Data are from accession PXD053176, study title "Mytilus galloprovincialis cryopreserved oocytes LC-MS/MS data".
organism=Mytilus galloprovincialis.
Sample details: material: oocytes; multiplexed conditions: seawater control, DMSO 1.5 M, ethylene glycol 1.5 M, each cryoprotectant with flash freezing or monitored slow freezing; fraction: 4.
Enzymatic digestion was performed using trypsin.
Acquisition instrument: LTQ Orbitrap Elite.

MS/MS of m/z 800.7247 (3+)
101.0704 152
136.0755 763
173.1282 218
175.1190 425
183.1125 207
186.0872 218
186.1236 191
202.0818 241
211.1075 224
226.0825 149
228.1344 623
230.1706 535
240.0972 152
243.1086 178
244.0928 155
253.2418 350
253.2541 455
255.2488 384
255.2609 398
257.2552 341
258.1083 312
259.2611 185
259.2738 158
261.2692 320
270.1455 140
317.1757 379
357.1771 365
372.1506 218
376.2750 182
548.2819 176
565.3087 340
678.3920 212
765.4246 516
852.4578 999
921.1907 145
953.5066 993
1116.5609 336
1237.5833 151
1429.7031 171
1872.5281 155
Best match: LNEQWSNVANQYTSSIYNIR 99%
Chemical formula: C105H158N30O35
Monoisotopic mass: 2399.1506 Da
Precursor error: +0.7 ppm
Intensity explained: 62%
Backbone bonds with an ion: 10 of 19
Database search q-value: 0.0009
Measured neutral mass: 2399.152 Da
Peaks accounted for:
101.0704 152 imm. Q
136.0755 763 imm. Y
173.1282 218 unassigned
175.1190 425 y1
183.1125 207 unassigned
186.0872 218 internal-AN
186.1236 191 unassigned
202.0818 241 internal-SN
211.1075 224 b2-NH3
226.0825 149 internal-NE-H2O
228.1344 623 b2
230.1706 535 unassigned
240.0972 152 internal-EQ-H2O
243.1086 178 internal-NQ
244.0928 155 internal-NE
253.2418 350 unassigned
253.2541 455 unassigned
255.2488 384 unassigned
255.2609 398 unassigned
257.2552 341 unassigned
258.1083 312 internal-EQ
259.2611 185 unassigned
259.2738 158 unassigned
261.2692 320 unassigned
270.1455 140 unassigned
317.1757 379 unassigned
357.1771 365 b3
372.1506 218 internal-NEQ
376.2750 182 unassigned
548.2819 176 y4-NH3
565.3087 340 y4
678.3920 212 y5
765.4246 516 y6
852.4578 999 y7
921.1907 145 unassigned
953.5066 993 y8
1116.5609 336 y9
1237.5833 151 unassigned
1429.7031 171 y12
1872.5281 155 unassigned